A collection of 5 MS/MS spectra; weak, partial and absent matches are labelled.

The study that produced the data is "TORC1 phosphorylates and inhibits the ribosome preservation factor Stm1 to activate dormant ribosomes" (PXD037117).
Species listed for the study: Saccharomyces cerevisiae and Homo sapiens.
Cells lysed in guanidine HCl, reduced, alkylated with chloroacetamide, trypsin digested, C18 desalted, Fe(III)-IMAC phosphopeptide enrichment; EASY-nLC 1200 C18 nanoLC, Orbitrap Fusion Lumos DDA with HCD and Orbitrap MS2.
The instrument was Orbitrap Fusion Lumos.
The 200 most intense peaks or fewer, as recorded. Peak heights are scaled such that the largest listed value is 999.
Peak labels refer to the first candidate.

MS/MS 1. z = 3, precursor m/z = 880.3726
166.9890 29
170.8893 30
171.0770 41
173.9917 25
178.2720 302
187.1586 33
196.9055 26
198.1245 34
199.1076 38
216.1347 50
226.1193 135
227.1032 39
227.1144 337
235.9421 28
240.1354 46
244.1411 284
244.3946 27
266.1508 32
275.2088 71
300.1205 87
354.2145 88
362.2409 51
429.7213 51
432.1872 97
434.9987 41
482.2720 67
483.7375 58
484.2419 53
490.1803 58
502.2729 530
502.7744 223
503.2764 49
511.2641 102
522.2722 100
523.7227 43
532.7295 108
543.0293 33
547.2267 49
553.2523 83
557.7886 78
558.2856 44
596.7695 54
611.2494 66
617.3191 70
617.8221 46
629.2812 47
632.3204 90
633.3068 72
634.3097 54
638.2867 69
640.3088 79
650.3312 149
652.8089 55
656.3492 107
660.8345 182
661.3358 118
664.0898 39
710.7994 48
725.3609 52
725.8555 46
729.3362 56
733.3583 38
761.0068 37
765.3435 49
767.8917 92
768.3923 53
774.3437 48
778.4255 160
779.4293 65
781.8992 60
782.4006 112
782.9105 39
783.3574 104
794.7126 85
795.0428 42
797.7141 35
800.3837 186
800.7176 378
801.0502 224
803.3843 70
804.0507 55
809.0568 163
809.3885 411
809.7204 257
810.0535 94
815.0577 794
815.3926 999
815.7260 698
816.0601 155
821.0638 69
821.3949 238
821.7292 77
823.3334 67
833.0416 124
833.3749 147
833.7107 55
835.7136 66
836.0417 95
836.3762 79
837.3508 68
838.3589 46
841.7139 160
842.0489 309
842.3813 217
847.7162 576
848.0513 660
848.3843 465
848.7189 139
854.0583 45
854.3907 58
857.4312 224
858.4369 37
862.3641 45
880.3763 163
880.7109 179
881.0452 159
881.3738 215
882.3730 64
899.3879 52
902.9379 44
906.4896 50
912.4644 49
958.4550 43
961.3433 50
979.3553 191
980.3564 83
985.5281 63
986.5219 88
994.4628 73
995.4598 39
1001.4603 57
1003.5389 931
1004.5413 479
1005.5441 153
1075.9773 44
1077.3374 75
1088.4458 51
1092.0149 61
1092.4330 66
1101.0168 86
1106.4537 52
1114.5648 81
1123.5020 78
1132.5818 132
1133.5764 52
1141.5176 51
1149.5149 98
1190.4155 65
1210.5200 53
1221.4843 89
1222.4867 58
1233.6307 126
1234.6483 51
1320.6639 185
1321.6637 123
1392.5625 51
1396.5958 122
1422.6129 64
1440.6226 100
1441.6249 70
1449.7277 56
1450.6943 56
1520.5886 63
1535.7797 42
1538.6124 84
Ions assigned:
int. PQ-CO	198.1245
int. PT	199.1076
int. SK	216.1347
int. PQ	226.1193
int. EP	227.1032
b2-NH3	227.1144
b2	244.1411
y2	275.2088
int. PQK	354.2145
y3	362.2409
int. PQKQ	482.2720
b9-H3PO4++	490.1803
y8++	502.2729
y8++ isotope	502.7744
y8++ 2nd isotope	503.2764
b5-H3PO4	511.2641
y4	522.2722
y9-H2O++	557.7886
y9-H2O++ isotope	558.2856
b11-H3PO4++	611.2494
y10++	617.3191
y10++ isotope	617.8221
y5-H2O	632.3204
y5-NH3	633.3068
y5-NH3 isotope	634.3097
b6-H3PO4	640.3088
y5	650.3312
y11++	660.8345
y11++ isotope	661.3358
y12++	725.3609
y12++ isotope	725.8555
int. PQKQC[+57.0215]S	729.3362
y6	778.4255
y6 isotope	779.4293
y13++	781.8992
y13++ isotope	782.4006
y13++ 2nd isotope	782.9105
precursor-H3PO4+++	847.7162
precursor-H3PO4+++ isotope	848.0513
precursor-H3PO4+++ 2nd isotope	848.3843
precursor-H3PO4+++ 3rd isotope	848.7189
precursor+++	880.3763
precursor+++ isotope	880.7109
precursor+++ 2nd isotope	881.0452
precursor+++ 3rd isotope	881.3738
y7	906.4896
b9-H3PO4	979.3553
b9-H3PO4 isotope	980.3564
y8-H2O	985.5281
y8	1003.5389
y8 isotope	1004.5413
y8 2nd isotope	1005.5441
b9	1077.3374
b10-H3PO4	1092.4330
y9-H2O	1114.5648
y9	1132.5818
y9 isotope	1133.5764
y20-H3PO4++	1149.5149
b10	1190.4155
b11-H3PO4	1221.4843
b11-H3PO4 isotope	1222.4867
y10	1233.6307
y10 isotope	1234.6483
y11	1320.6639
y11 isotope	1321.6637
b14-H3PO4	1538.6124
Sequences that fit:
* SRPTS[+79.9663]EGS[+79.9663]DIESTEPQKQC[+57.0215]SKK (75%)
* SRPT[+79.9663]SEGS[+79.9663]DIESTEPQKQC[+57.0215]SKK (25%)
Same sequence; the site is what is uncertain.

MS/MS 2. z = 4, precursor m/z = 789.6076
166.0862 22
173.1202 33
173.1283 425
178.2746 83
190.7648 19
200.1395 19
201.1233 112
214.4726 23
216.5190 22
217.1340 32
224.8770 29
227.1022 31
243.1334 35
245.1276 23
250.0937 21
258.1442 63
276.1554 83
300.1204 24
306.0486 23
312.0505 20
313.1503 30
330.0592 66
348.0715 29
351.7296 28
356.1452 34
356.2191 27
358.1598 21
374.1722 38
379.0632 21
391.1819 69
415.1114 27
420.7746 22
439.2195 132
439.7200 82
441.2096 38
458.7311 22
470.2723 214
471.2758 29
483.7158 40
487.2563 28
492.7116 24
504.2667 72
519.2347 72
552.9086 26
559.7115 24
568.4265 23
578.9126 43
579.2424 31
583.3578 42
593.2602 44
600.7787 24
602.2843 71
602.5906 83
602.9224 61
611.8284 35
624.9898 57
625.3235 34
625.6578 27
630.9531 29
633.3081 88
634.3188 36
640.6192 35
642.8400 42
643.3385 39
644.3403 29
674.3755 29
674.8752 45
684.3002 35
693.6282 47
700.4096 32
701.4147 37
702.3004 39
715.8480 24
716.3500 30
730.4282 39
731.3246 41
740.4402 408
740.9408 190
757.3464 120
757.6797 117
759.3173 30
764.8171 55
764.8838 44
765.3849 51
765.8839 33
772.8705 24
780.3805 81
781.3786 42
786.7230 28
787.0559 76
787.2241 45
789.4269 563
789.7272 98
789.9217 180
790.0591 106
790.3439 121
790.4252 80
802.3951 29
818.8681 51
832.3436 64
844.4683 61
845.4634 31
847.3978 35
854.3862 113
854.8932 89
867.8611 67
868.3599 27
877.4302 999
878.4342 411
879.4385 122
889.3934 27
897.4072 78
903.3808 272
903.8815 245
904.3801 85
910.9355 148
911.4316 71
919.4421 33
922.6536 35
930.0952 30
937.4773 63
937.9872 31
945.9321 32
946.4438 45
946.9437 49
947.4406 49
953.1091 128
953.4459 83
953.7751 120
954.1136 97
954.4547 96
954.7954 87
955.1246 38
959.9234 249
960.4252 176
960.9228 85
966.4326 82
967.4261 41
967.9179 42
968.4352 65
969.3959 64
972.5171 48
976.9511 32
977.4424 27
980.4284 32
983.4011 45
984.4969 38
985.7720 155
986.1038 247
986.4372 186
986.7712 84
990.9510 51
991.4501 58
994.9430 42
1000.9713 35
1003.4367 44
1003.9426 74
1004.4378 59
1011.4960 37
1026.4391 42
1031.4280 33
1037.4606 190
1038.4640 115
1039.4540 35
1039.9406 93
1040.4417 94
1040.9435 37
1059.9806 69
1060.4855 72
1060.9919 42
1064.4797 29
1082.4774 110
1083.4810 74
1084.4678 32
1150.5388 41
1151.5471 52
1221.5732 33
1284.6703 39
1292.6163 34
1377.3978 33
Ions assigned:
a2	173.1283
b2	201.1233
int. PF-CO	217.1340
int. PE	227.1022
int. EL	243.1334
int. PF	245.1276
y2-H2O	258.1442
y2	276.1554
int. PEE	356.1452
int. ELD	358.1598
int. PFE	374.1722
y3	391.1819
y7++	439.2195
y7++ isotope	439.7200
int. PFEL	487.2563
y4	504.2667
y8++	519.2347
y10-H2O++	602.2843
y5	633.3081
y5 isotope	634.3188
int. PFELDE	731.3246
y6	780.3805
y6 isotope	781.3786
y7	877.4302
y7 isotope	878.4342
y7 2nd isotope	879.4385
y16++	946.4438
y16++ isotope	946.9437
y16++ 2nd isotope	947.4406
y24+++	985.7720
y24+++ isotope	986.1038
y24+++ 2nd isotope	986.4372
y24+++ 3rd isotope	986.7712
b17++	1003.4367
b17++ isotope	1003.9426
b17++ 2nd isotope	1004.4378
y8	1037.4606
y8 isotope	1038.4640
y8 2nd isotope	1039.4540
b18++	1059.9806
b18++ isotope	1060.4855
b18++ 2nd isotope	1060.9919
y9	1150.5388
y9 isotope	1151.5471
y10	1221.5732
y11	1292.6163
Sequences that fit:
* SIPEEQREQS[+79.9663]PNKMEAALC[+57.0215]PFELDEK (95%)
Mass error: +0.8 ppm; Bond coverage: 12 of 25; Order taken from the database: S1-I2, P3-S10, P11-E15, E25-K26

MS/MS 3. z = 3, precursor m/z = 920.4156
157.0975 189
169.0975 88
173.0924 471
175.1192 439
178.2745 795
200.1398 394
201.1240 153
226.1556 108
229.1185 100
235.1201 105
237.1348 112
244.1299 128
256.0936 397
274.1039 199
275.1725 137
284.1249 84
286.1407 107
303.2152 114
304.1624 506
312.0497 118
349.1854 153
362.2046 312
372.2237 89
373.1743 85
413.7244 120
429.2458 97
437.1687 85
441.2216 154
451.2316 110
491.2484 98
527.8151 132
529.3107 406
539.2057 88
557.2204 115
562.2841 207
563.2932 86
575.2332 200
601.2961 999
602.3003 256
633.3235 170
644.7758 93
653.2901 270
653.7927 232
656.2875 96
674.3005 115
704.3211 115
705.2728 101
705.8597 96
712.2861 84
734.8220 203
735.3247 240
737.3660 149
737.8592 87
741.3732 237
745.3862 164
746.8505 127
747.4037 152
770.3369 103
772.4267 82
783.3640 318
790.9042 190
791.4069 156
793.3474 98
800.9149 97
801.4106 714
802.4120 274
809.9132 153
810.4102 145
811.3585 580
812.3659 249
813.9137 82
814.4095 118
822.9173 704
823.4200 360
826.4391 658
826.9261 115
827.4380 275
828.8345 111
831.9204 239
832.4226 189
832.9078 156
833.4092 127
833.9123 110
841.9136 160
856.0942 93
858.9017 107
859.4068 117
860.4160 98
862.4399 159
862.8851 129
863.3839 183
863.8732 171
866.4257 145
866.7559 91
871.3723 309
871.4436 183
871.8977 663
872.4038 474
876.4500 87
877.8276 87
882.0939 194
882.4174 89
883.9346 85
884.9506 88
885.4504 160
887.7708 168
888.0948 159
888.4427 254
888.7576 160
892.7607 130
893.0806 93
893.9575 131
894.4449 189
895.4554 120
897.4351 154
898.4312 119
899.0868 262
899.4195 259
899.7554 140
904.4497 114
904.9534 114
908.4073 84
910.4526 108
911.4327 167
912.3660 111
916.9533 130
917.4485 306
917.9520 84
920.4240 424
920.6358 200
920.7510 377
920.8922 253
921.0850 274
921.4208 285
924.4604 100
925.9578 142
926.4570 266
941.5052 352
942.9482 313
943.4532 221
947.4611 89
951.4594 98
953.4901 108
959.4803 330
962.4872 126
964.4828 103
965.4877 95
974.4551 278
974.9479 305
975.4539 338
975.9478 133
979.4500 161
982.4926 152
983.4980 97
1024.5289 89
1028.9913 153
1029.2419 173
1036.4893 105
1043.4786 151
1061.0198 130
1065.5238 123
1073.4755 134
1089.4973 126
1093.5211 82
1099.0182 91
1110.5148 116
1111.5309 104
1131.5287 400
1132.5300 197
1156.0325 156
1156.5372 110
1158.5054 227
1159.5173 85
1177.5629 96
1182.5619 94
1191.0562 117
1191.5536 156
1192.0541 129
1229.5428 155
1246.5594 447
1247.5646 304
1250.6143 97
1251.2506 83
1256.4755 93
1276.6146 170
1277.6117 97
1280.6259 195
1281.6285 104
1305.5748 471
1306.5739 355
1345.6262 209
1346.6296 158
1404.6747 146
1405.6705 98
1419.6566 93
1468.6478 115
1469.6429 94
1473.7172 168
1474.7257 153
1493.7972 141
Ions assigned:
b2	157.0975
y1	175.1192
b3	286.1407
y2	304.1624
b4	373.1743
y7++	413.7244
b6-H2O	557.2204
b6	575.2332
y5	601.2961
y5 isotope	602.3003
b7-H2O	656.2875
b7	674.3005
a8	783.3640
b8-H2O	793.3474
b8	811.3585
b8 isotope	812.3659
y7	826.4391
y7 isotope	827.4380
y15-H3PO4++	841.9136
precursor-CH4SO+++	899.0868
precursor-CH4SO+++ isotope	899.4195
precursor-CH4SO+++ 2nd isotope	899.7554
b9	908.4073
precursor+++	920.4240
precursor+++ isotope	920.7510
precursor+++ 2nd isotope	921.0850
precursor+++ 3rd isotope	921.4208
y17-H3PO4++	925.9578
y17-H3PO4++ isotope	926.4570
a10	951.4594
b10	979.4500
y9-H3PO4	982.4926
y9-H3PO4 isotope	983.4980
y18++	1043.4786
b13	1276.6146
b13 isotope	1277.6117
b14	1404.6747
b14 isotope	1405.6705
Sequences that fit:
* GVESSDVHPAPTVQQM[+15.9949]SS[+79.9663]PKPAEER (85%)
* GVESSDVHPAPTVQQM[+15.9949]S[+79.9663]SPKPAEER (10%)
Same sequence; the site is what is uncertain.
Mass error: -0.7 ppm; Bond coverage: 14 of 24; Order taken from the database: G1-V2, S5-D6, P11-V13, Q15-S18, P19-K20, P21-E23

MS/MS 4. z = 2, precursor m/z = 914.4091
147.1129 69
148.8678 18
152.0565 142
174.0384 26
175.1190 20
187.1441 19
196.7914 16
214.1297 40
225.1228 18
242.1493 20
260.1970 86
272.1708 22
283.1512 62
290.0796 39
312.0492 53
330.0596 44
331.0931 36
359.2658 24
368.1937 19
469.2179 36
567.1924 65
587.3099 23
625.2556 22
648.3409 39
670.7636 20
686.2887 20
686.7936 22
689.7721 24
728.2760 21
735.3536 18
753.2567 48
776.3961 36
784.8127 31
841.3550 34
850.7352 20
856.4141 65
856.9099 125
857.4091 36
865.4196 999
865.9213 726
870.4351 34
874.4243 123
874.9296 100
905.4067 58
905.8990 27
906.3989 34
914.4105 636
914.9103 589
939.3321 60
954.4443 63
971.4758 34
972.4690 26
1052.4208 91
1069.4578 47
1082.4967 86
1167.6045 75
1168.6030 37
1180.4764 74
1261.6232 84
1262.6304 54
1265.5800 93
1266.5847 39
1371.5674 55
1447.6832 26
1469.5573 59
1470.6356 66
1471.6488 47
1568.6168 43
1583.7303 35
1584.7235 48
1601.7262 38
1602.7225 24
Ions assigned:
y1	147.1129
b2	214.1297
int. IQ	242.1493
y2	260.1970
b3-H3PO4	283.1512
int. C[+57.0215]E	290.0796
y3	359.2658
b5-H3PO4	469.2179
b5	567.1924
y5	648.3409
b11++	670.7636
b12-H3PO4++	686.2887
b12-H3PO4++ isotope	686.7936
b7	753.2567
y6	776.3961
b13++	784.8127
b14++	841.3550
precursor-H3PO4++	865.4196
precursor-H3PO4++ isotope	865.9213
precursor-H2O++	905.4067
precursor-H2O++ isotope	905.8990
precursor-H2O++ 2nd isotope	906.3989
precursor++	914.4105
precursor++ isotope	914.9103
b8	939.3321
b9-H3PO4	954.4443
b9	1052.4208
b10-H3PO4	1082.4967
b10	1180.4764
y10	1261.6232
y10 isotope	1262.6304
b12-H3PO4	1371.5674
y12	1447.6832
b12	1469.5573
b13-H3PO4	1470.6356
b13-H3PO4 isotope	1471.6488
b13	1568.6168
b14-H3PO4	1583.7303
b14-H3PO4 isotope	1584.7235
Sequences that fit:
* RGS[+79.9663]ADGEWIQC[+57.0215]EVLK (99%)
Mass error: +0.8 ppm; Bond coverage: 11 of 14; Order taken from the database: R1-G2, A4-D5, G6-E7

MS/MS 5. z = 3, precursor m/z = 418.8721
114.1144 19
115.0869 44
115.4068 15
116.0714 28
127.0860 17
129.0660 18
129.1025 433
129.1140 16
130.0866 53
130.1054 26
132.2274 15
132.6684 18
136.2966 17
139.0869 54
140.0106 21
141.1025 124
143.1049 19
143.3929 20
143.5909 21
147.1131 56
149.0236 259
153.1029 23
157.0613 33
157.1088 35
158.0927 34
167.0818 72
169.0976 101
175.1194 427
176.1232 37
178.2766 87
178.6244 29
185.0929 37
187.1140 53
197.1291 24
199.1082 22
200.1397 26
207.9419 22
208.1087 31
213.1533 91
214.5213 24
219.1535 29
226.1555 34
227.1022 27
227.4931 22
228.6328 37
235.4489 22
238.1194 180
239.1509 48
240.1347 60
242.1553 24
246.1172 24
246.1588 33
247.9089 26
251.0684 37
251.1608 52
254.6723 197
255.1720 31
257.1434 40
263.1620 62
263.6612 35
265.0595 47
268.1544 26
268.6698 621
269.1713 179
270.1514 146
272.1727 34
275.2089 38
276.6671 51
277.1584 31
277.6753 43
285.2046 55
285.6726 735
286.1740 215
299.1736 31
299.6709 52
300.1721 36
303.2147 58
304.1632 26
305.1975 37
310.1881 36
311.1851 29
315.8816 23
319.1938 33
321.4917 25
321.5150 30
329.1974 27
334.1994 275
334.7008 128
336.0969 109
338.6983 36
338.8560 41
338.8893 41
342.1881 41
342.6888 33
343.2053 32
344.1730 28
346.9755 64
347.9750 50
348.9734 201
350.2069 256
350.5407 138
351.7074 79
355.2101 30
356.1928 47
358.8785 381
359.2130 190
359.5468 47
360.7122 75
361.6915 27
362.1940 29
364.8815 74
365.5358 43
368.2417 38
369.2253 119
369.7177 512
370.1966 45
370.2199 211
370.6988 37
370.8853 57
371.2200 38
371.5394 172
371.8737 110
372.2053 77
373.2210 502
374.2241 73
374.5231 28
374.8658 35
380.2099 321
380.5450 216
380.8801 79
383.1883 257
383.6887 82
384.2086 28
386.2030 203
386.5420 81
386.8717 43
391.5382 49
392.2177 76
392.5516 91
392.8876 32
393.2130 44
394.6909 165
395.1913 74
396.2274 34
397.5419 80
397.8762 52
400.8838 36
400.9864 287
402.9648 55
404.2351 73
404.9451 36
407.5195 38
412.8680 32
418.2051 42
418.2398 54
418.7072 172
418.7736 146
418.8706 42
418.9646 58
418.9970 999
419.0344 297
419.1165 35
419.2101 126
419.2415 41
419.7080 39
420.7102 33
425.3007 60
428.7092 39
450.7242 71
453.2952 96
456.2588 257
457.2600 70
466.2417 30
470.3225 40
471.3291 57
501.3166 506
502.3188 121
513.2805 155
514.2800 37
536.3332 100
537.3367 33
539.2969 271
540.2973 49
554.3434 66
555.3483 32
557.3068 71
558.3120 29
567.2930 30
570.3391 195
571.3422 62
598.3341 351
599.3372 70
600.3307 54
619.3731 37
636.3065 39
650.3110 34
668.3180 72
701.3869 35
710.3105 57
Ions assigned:
a1	129.1140
b2++	143.1049
y1-H2O	157.1088
y1-NH3	158.0927
y1	175.1194
y1 isotope	176.1232
y3++	187.1140
y4-H3PO4++	228.6328
b2	285.2046
b6-H2O++	342.1881
b6-H2O++ isotope	342.6888
y3-H2O	355.2101
y3-NH3	356.1928
y3	373.2210
y3 isotope	374.2241
precursor-CH4SO+++	397.5419
precursor-CH4SO+++ isotope	397.8762
precursor-H2O+++	412.8680
precursor+++	418.8706
a4	425.3007
b4	453.2952
y4-H3PO4	456.2588
y4-H3PO4 isotope	457.2600
b5-CH4SO	536.3332
b5-CH4SO isotope	537.3367
y5-H3PO4	557.3068
y5-H3PO4 isotope	558.3120
b5	600.3307
Sequences that fit:
* RKPAM[+15.9949]TT[+79.9663]PTR (95%)
Mass error: -0.5 ppm; Bond coverage: 5 of 9; Order taken from the database: R1-K2, P3-A4, T6-T7, P8-T9